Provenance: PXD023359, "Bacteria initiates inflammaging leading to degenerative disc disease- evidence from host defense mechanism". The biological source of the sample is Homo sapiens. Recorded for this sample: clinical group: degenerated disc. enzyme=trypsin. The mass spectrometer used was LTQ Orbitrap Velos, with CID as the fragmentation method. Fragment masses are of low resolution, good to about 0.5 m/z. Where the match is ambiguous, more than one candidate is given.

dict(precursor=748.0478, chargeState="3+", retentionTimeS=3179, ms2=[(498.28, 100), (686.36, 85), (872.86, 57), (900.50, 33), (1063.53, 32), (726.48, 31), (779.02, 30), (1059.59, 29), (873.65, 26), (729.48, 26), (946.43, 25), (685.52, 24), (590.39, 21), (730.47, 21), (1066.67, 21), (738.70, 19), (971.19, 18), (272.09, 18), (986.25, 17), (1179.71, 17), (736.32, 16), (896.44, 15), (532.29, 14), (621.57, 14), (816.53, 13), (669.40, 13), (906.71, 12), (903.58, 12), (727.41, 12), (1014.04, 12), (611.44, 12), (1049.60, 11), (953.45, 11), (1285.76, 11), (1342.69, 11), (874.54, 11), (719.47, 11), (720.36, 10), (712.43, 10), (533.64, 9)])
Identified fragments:
272.09 y2 +PR
498.28 y4 +PE
611.44 y5 +L
726.48 y6 +D
900.50 y7 +C[Propionamide]
1063.53 y8 +Y
532.29 y8++
779.02 y13++
1014.04 y17++
686.36 b6
896.44 b8 +PI
953.45 b9 +G
1066.67 b10 +L
1179.71 b11 +L
590.39 b11++
1342.69 b12 +Y
816.53 b14++ +C[Propionamide]D
872.86 b15++ +L
986.25 b17++ +PE
669.40 b6-NH3
1049.60 y18++ or b10-NH3
727.41 y6 isotope
Best candidate: [Carbamidomethyl]-SAGWNIPIGLLYC[Propionamide]DLPEPR [0.55]
Observed mass: 2241.122 Da